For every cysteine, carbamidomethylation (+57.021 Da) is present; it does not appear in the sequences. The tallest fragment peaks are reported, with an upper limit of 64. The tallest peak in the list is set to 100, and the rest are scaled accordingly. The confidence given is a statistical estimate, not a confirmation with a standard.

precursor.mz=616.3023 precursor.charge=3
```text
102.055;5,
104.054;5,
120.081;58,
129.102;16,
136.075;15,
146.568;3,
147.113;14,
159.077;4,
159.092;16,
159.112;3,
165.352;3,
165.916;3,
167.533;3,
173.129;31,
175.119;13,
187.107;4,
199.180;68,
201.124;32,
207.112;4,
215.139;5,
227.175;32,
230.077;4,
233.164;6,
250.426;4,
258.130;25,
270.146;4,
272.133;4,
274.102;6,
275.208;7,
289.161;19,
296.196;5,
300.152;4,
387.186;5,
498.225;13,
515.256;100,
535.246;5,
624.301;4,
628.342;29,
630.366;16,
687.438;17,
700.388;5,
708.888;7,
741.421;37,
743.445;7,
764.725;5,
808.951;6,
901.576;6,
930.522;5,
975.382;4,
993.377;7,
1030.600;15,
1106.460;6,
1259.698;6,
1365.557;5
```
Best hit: FSWEDVDNILIPENR
P(correct): 0.90
Modified residues: none
Theoretical neutral mass: 1845.8897 Da
Precursor error: -2.5 ppm
Intensity explained: 61%
Cleavages seen: 6 of 14
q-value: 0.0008
Organism: Mus musculus
Precursor neutral mass: 1845.885 Da
Residues the ladder does not order: F1-N8, P12-E13
Annotation:
mz,ion
102.055,imm. E
120.081,imm. F
159.092,imm. W
175.119,y1
199.180,internal IL-CO
207.112,a2
227.175,internal IL
230.077,internal DN
258.130,y4^2
272.133,y2-NH3
289.161,y2
498.225,y4-NH3
515.256,y4
628.342,y5
741.421,y6
975.382,b8-H2O
993.377,b8
1106.460,b9

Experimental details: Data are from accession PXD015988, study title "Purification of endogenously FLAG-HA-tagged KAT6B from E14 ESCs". Sample source (organism): Mus musculus. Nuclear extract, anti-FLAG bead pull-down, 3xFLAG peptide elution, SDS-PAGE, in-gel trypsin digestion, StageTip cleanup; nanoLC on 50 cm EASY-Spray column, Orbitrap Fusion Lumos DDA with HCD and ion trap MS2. Sample details: strain: E14 embryonic stem cells; material: nuclear extract; genotype: endogenous N-terminal FLAG-HA-tagged Kat6b; treatment: FLAG affinity purification, bait KAT6B; extract: anti-FLAG pull-down eluate, in-gel trypsin digest. Digestion: trypsin. Spectra were recorded on Orbitrap Fusion Lumos using HCD fragmentation.